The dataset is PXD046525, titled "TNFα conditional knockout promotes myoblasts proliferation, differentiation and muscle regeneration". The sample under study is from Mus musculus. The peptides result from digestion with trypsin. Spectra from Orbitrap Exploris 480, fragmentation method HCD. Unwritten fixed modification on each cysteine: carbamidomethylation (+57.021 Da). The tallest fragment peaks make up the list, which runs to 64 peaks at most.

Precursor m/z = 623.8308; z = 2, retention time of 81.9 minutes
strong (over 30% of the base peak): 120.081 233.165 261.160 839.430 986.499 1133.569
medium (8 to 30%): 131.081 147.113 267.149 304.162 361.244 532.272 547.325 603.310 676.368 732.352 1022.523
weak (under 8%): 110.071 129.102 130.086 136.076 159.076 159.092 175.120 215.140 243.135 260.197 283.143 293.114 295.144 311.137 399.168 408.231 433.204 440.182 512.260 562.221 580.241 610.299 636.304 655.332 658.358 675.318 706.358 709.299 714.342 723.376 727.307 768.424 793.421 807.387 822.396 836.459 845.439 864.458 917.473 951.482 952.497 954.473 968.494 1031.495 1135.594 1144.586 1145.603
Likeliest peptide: IFFYEWTIK
Probability correct: 0.99
Other candidates: nothing close
Molecular formula: C65H87N11O14 | Theoretical neutral mass: 1245.6434 Da | Error: +2.9 ppm | Intensity explained: 72% | Cleavages seen: 8 of 8 | Protein: Activator of 90 kDa heat shock protein ATPase homolog 1 (Ahsa1, Q8BK64) | Residues: 78-86 | Protein's organism: Mus musculus | Specificity: one end was not made by the enzyme
Explained peaks:
| m/z | ion |
|---|---|
| 986.499 | y7 |
| 233.165 | a2 |
| 120.081 | F immonium |
| 839.430 | y6 |
| 261.160 | b2 |
| 1133.569 | y8 |
| 547.325 | y4 |
| 676.368 | y5 |
| 267.149 | internal-FF-CO |
| 361.244 | y3 |
| 147.113 | y1 |
| 440.182 | internal-FYE |
| 283.143 | internal-FY-CO |
| 260.197 | y2 |
| 136.076 | Y immonium |
| 311.137 | internal-FY |
| 129.102 | y1-H2O |
| 968.494 | y7-H2O |
| 295.144 | internal-FF |
| 159.092 | W immonium |
| 293.114 | internal-YE |
| 580.241 | internal-YEWT |
| 130.086 | y1-NH3 |
| 408.231 | b3 |
| 215.140 | internal-TI |
| 658.358 | y5-H2O |